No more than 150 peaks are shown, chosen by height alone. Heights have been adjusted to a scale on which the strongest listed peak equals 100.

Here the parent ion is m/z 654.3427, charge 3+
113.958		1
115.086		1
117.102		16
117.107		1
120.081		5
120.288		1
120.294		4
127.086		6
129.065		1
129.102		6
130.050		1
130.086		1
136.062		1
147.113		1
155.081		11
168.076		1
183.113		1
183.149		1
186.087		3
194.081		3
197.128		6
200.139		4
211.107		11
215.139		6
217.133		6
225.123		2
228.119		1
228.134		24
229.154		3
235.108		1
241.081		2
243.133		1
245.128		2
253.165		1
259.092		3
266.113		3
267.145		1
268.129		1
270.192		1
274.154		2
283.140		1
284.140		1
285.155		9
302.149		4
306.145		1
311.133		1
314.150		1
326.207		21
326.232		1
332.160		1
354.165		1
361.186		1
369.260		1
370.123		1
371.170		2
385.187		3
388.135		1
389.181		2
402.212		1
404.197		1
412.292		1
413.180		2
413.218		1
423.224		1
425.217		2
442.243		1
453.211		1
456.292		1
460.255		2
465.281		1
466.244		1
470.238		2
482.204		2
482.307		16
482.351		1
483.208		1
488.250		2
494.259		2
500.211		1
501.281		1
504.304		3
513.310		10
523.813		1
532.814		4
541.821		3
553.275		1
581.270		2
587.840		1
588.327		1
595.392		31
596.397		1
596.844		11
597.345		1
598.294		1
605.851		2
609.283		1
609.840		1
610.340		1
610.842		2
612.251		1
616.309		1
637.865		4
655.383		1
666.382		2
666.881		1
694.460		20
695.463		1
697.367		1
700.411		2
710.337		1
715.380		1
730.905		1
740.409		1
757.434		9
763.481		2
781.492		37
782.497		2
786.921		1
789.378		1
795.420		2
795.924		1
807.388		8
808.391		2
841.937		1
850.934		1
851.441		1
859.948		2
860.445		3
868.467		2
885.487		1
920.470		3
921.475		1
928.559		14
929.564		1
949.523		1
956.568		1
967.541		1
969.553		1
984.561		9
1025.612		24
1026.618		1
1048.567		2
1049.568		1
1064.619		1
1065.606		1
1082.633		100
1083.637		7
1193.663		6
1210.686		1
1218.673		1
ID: ELEEELGIKLPTDAFEK (strong)
Modified residues: none | Precursor error: +1.1 ppm | Intensity explained: 11% | Observed mass: 1960.006 Da
Peak assignments:
147.11  y1
423.22  y3
494.26  y4
609.28  y5
710.34  y6
807.39  y7
404.20  y7 2+
920.47  y8
1048.57  y9
1218.67  y11
609.84  y11 2+
666.38  y12 2+
730.91  y13 2+
795.42  y14 2+
859.95  y15 2+
243.13  b2
129.10  y1-H2O
130.09  y1-NH3
789.38  y7-H2O
850.93  y15-H2O 2+
225.12  b2-H2O
354.17  b3-H2O
612.25  b5-H2O
215.14  a2
120.08  Imm-F
610.34  y11 2+ iso1
666.88  y12 2+ iso1
795.92  y14 2+ iso1
808.39  y7 iso1
851.44  y15-H2O 2+ iso1
860.45  y15 2+ iso1
921.48  y8 iso1
1049.57  y9 iso1

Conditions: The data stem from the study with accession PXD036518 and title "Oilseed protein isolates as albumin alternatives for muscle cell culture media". The sample: organism: Brassica napus; material: rapeseed protein isolate; extract: alkaline extraction, acid precipitation, soluble at pH 7.2, ultrafiltration 3 kDa. The peptides come from proteins digested with trypsin. Instrument and fragmentation method: Orbitrap Exploris 480, HCD.